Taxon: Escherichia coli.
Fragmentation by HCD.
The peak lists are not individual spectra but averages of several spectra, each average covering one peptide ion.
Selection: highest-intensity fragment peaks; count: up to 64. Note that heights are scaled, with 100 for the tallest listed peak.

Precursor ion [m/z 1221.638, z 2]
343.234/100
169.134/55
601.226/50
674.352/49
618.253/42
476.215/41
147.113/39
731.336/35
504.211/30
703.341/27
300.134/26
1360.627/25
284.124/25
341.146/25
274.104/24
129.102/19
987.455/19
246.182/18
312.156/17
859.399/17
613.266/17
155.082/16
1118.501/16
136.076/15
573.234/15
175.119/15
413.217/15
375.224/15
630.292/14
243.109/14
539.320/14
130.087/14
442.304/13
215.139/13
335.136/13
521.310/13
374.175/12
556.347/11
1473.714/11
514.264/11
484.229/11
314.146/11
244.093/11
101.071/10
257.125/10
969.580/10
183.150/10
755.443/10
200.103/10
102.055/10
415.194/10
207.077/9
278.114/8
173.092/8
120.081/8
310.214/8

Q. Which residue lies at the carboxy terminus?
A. K (lysine).

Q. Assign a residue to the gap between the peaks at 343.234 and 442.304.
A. Between the peaks lies a gap of 99.070, matching valine (V), for which the residue mass is 99.068.

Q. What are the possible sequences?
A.
  PGEGYNIQQMLEILTAQNVPVK - 0.99

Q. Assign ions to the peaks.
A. y3 at 343.234 | b6-NH3 at 601.226 | b6 at 618.253 | a5 at 476.215 | y1 at 147.113 | b7 at 731.336 | b5 at 504.211 | a7 at 703.341 | b12 at 1360.627 | b3 at 284.124 | b4 at 341.146 | y1-H2O at 129.102 | b9 at 987.455 | y2 at 246.182 | b8 at 859.399 | b2 at 155.082 | b10 at 1118.501 | immonium Y at 136.076 | int(AQNV) at 413.217 | int(QN) at 243.109 | y5-NH3 at 539.320 | y1-NH3 at 130.087 | y4 at 442.304 | int(LT) at 215.139 | int(GYN) at 335.136 | int(MLE) at 374.175 | y5 at 556.347 | b13 at 1473.714 | int(AQN) at 314.146 | int(GEG) at 244.093 | immonium Q at 101.071 | int(QQ) at 257.125 | y9 at 969.580 | y7 at 755.443 | int(AQ) at 200.103 | immonium E at 102.055 | int(TAQN) at 415.194 | int(YN) at 278.114 | int(TA) at 173.092